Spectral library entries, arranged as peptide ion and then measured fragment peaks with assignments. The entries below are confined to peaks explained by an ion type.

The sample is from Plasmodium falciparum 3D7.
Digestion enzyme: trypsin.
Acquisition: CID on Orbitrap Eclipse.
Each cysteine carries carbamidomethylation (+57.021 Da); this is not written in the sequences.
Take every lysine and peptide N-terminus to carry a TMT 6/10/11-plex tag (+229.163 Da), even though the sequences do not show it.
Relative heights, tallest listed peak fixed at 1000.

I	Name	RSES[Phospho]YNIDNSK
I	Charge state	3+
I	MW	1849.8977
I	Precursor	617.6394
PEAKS
(230.170 64) intact tag
(301.676 162) b3++
(336.187 301) b4-H3PO4++
(376.275 308) y1
(417.719 301) b5-H3PO4++
(463.308 303) y2
(474.740 309) b6-H3PO4++
(523.729 434) b6++
(531.282 500) b7-H3PO4++
(560.325 70) y3-NH3
(577.351 1000) y3
(588.798 87) b8-H3PO4++
(611.636 83) p-H2O+++
(629.272 75) b8-NH3++
(637.785 518) b8++
(645.817 155) b9-H3PO4++
(671.367 82) b4-H3PO4
(675.350 86) y4-NH3
(689.334 84) b10-H3PO4++
(692.378 813) y4
(694.806 119) b9++
(729.317 73) b10-H2O++
(805.461 239) y5
(919.504 140) y6
(948.472 111) b6-H3PO4
(1082.568 109) y7
Assignment confidence: 0.95